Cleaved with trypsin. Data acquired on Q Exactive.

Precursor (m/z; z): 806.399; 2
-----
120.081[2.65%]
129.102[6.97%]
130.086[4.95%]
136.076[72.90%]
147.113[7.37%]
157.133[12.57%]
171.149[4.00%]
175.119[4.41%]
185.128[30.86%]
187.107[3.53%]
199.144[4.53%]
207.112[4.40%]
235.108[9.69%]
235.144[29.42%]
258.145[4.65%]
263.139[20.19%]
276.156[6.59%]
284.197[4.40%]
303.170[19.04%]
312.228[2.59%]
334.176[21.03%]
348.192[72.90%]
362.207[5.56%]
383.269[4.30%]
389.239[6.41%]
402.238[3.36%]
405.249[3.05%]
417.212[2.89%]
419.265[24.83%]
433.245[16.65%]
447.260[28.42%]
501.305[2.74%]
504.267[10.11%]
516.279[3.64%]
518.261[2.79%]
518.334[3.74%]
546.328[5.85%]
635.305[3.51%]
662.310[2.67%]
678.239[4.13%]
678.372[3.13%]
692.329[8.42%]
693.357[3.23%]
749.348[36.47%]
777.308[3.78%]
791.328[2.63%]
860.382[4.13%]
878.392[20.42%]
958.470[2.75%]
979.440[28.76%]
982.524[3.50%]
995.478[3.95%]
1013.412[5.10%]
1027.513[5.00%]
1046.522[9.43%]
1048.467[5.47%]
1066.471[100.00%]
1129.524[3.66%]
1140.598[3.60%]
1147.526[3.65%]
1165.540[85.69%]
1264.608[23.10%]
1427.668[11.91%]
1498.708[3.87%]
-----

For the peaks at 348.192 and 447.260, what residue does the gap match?
A difference of 99.068 is observed; it matches valine (V), residue mass 99.068.

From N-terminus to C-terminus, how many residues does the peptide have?
The peptide is 15 residues long.

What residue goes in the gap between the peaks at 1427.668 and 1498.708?
Subtraction gives 71.040, which matches the residue mass of alanine (A) (71.037).

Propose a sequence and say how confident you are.
* IAYVVSTEGGMDIEK	high, 99%

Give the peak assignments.
1066.47 (y10) | 1165.54 (y11) | 136.08 (imm Y) | 348.19 (b3) | 749.35 (y7) | 185.13 (b2) | 235.14 (int. YV-CO) | 979.44 (y9) | 447.26 (b4) | 419.27 (a4) | 1264.61 (y12) | 334.18 (int. AYV) | 878.39 (y8) | 263.14 (int. YV) | 433.25 (int. AYVV) | 157.13 (a2) | 1427.67 (y13) | 504.27 (y4) | 235.11 (int. AY) | 692.33 (y6) | 147.11 (y1) | 129.10 (y1-H2O) | 276.16 (y2) | 389.24 (y3) | 546.33 (b5) | 362.21 (int. YVV) | 1048.47 (y10-H2O) | 130.09 (y1-NH3) | 258.15 (y2-H2O) | 199.14 (int. VV) | 207.11 (int. AY-CO) | 860.38 (y8-H2O) | 171.15 (int. VV-CO) | 1498.71 (y14) | 518.33 (a5) | 1147.53 (y11-H2O) | 187.11 (int. VS) | 635.31 (y5)

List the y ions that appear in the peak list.
y1, y2, y3, y4, y5, y6, y7, y8, y9, y10, y11, y12, y13 and y14.

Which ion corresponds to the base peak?
m/z 1066.471 = y10; the last 10 residues (STEGGMDIEK), charge 1+.